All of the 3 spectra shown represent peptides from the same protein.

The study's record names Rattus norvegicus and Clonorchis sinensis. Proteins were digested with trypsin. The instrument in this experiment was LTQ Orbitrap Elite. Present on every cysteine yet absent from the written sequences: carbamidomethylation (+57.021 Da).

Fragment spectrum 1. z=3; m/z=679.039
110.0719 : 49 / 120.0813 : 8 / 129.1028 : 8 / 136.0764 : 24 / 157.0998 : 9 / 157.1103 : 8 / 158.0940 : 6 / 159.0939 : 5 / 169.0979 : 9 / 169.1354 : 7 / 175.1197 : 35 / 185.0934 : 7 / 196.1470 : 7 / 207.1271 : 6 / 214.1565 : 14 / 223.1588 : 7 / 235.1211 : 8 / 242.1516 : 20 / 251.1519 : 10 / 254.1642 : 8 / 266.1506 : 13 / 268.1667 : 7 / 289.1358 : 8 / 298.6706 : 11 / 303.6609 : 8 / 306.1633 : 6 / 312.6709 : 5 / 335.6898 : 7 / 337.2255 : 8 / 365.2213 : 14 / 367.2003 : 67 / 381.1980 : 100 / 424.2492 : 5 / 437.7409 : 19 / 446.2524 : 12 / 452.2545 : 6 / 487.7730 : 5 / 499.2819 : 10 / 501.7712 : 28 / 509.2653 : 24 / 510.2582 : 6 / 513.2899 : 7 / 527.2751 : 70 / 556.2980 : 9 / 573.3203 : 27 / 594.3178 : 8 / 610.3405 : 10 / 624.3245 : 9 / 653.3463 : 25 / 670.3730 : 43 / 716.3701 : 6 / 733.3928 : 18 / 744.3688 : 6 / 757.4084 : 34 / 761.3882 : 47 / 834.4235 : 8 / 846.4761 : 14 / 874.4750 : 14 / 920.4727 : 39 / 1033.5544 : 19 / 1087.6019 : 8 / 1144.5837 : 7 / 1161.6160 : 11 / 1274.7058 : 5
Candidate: RPWSPHLQIYSPPAVMR
Assignment confidence: secure
Marked peaks: 110.0719 [immonium H] | 136.0764 [immonium Y] | 157.0998 [SP-CO internal] | 157.1103 [y1-H2O] | 158.0940 [y1-NH3] | 159.0939 [immonium W] | 169.0979 [PA internal] | 175.1197 [y1] | 185.0934 [SP internal] | 207.1271 [PH-CO internal] | 214.1565 [LQ-CO internal] | 223.1588 [HL-CO internal] | 235.1211 [PH internal] | 242.1516 [LQ internal] | 251.1519 [HL internal] | 254.1642 [b2] | 266.1506 [PPA internal] | 268.1667 [PAV internal] | 289.1358 [y2-NH3] | 303.6609 [b5-H2O²⁺] | 306.1633 [y2] | 312.6709 [b5²⁺] | 335.6898 [y6²⁺] | 365.2213 [PPAV internal] | 381.1980 [b6²⁺] | 437.7409 [b7²⁺] | 499.2819 [a4] | 501.7712 [b8²⁺] | 509.2653 [b4-H2O] | 527.2751 [b4] | 556.2980 [y5-NH3] | 573.3203 [y5] | 624.3245 [b5] | 653.3463 [y6-NH3] | 670.3730 [y6] | 733.3928 [a6] | 744.3688 [b6-NH3] | 757.4084 [y7] | 761.3882 [b6] | 846.4761 [a7] | 874.4750 [b7] | 920.4727 [y8] | 1033.5544 [y9] | 1144.5837 [y10-NH3] | 1161.6160 [y10] | 1274.7058 [y11]

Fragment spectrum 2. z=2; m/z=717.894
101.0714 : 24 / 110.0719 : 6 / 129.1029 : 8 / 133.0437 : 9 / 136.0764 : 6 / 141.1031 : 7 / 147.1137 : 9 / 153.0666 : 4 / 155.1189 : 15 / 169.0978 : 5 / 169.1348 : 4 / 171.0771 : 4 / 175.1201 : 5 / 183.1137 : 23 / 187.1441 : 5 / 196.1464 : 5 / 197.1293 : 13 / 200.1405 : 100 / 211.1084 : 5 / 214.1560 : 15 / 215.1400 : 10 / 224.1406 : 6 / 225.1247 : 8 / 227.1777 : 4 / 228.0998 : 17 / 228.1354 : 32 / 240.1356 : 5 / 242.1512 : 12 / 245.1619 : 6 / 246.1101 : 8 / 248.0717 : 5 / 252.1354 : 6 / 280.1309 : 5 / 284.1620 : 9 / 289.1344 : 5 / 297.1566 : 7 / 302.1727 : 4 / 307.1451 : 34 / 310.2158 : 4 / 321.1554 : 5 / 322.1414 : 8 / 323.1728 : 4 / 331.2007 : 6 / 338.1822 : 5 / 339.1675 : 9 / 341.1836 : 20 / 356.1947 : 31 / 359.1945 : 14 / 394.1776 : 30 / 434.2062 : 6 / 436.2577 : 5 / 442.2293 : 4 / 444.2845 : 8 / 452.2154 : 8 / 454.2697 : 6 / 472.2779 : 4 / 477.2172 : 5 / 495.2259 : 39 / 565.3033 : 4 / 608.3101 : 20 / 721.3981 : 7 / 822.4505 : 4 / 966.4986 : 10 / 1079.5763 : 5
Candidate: NLQLGSTIITSCK
Assignment confidence: secure
Marked peaks: 101.0714 [immonium Q] | 129.1029 [y1-H2O] | 133.0437 [immonium C(cam)] | 147.1137 [y1] | 187.1441 [TI-CO internal] | 197.1293 [TI-H2O internal] | 200.1405 [a2] | 211.1084 [b2-NH3] | 214.1560 [LQ-CO internal] | 215.1400 [TI internal] | 227.1777 [II internal] | 228.0998 [GST-H2O internal] | 228.1354 [b2] | 242.1512 [LQ internal] | 246.1101 [GST internal] | 248.0717 [SC internal] | 284.1620 [STI-H2O internal] | 289.1344 [y2-H2O] | 302.1727 [STI internal] | 307.1451 [y2] | 338.1822 [b3-H2O] | 339.1675 [b3-NH3] | 356.1947 [b3] | 359.1945 [LGST internal] | 394.1776 [y3] | 477.2172 [y4-H2O] | 495.2259 [y4] | 608.3101 [y5] | 721.3981 [y6] | 822.4505 [y7] | 966.4986 [y9] | 1079.5763 [y10]

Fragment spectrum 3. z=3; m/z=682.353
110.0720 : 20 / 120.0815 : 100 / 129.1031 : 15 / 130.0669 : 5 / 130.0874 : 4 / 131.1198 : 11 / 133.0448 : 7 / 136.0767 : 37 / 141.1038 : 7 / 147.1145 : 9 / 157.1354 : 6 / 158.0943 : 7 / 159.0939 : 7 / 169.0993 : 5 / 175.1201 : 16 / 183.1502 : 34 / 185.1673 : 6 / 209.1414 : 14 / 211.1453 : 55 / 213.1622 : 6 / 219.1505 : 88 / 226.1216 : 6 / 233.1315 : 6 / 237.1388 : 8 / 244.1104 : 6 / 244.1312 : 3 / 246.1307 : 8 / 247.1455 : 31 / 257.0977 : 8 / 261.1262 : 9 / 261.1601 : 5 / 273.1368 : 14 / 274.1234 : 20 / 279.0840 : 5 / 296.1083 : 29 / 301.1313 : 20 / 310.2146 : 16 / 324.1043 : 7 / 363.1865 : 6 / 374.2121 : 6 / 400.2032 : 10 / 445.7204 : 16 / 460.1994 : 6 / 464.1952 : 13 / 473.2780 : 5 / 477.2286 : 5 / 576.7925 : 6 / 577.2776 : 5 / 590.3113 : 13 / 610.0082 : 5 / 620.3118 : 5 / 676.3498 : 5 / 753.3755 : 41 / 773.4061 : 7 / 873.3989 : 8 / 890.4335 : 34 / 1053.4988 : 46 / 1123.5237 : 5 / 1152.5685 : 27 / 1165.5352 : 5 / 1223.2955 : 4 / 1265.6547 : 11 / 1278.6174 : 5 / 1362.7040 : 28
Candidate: FVLCYPLVYHYLNGMR
Assignment confidence: secure
Marked peaks: 110.0720 [immonium H] | 120.0815 [immonium F] | 133.0448 [immonium C(cam)] | 136.0767 [immonium Y] | 158.0943 [y1-NH3] | 175.1201 [y1] | 183.1502 [PL-CO internal] | 185.1673 [VL-CO internal] | 211.1453 [PL internal] | 213.1622 [VL internal] | 219.1505 [a2] | 233.1315 [YP-CO internal] | 246.1307 [LC-CO internal] | 247.1455 [b2] | 261.1262 [YP internal] | 273.1368 [YH-CO internal] | 274.1234 [LC internal] | 296.1083 [CY-CO internal] | 301.1313 [YH internal] | 310.2146 [PLV internal] | 324.1043 [CY internal] | 363.1865 [y3] | 374.2121 [YPL internal] | 400.2032 [VYH internal] | 445.7204 [y7²⁺] | 460.1994 [y4-NH3] | 464.1952 [YHY internal] | 473.2780 [YPLV internal] | 477.2286 [y4] | 576.7925 [y9²⁺] | 577.2776 [YHYL internal] | 590.3113 [y5] | 676.3498 [prec-H2O³⁺] | 753.3755 [y6] | 773.4061 [PLVYHY internal] | 890.4335 [y7] | 1053.4988 [y8] | 1152.5685 [y9] | 1265.6547 [y10] | 1362.7040 [y11]

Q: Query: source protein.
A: Succinate dehydrogenase (Ubiquinone) cytochrome b subunit (CLF_105910, G7YEE0, Clonorchis sinensis).

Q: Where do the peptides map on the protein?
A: RPWSPHLQIYSPPAVMR (76-92), NLQLGSTIITSCK (131-143), FVLCYPLVYHYLNGMR (144-159).

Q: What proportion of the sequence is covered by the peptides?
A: Residues covered: 46; residues in the protein: 197; coverage: 23%.